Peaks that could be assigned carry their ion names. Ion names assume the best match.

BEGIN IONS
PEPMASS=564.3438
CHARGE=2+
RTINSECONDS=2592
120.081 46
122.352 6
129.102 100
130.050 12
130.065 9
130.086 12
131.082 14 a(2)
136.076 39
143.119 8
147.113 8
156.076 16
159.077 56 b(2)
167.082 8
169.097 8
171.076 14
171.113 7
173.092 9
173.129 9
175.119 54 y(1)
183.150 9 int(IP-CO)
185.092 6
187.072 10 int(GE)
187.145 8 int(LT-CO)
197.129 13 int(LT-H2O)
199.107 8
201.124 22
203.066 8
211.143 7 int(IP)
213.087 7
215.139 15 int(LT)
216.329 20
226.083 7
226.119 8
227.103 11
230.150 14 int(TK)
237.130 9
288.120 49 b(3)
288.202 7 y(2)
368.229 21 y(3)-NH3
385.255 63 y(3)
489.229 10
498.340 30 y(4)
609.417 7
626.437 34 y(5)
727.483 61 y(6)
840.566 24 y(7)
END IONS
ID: TGELTKIPLR (99%)
Modified residues: none | Explained intensity: 53% | Backbone bonds with an ion: 8 of 9 | Precursor neutral mass: 1126.673 Da

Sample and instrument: Sample conditions: material: conidial surface peptides (trypsin shaving); medium: potato dextrose agar. Protein digestion was performed with trypsin. For these measurements the instrument was Q Exactive HF.